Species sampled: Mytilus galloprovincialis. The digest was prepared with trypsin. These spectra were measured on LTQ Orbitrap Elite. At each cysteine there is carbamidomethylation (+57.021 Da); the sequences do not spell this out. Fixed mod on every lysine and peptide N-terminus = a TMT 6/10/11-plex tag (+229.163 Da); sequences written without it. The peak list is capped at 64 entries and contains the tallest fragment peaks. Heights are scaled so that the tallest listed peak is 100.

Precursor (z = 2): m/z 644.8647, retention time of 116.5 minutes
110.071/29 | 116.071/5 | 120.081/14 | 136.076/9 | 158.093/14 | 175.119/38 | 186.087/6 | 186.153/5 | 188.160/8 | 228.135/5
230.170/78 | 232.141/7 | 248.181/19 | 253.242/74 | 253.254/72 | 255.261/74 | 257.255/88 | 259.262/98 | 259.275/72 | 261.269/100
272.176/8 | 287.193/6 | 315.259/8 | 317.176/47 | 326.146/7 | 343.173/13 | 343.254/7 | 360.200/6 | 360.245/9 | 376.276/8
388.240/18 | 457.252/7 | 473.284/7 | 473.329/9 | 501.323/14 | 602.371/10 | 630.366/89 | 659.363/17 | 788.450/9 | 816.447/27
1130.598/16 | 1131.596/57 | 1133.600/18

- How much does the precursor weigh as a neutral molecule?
  Result 1287.715 Da; calc: (m/z − 1.00728) × 2.

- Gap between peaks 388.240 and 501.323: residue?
  A difference of 113.083 is observed; it matches leucine or isoleucine (L/I), residue mass 113.084.

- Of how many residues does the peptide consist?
  The peptide has 9 residues.

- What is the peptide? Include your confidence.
  1. GTIEWLNAR | high

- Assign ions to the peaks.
  y1 175.119
y3 360.200
y4 473.284
y5 659.363
b1 287.193
b2 388.240
b3 501.323
b4 630.366
b5 816.447
y1-NH3 158.093
y3-NH3 343.173
a2 360.245
a3 473.329
a4 602.371
a5 788.450
cleaved tag 230.170

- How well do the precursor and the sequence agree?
  Theoretical m/z = 644.8642, thus error = +0.8 ppm.

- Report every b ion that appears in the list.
  b1, b2, b3, b4 and b5.

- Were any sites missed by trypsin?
  It has none.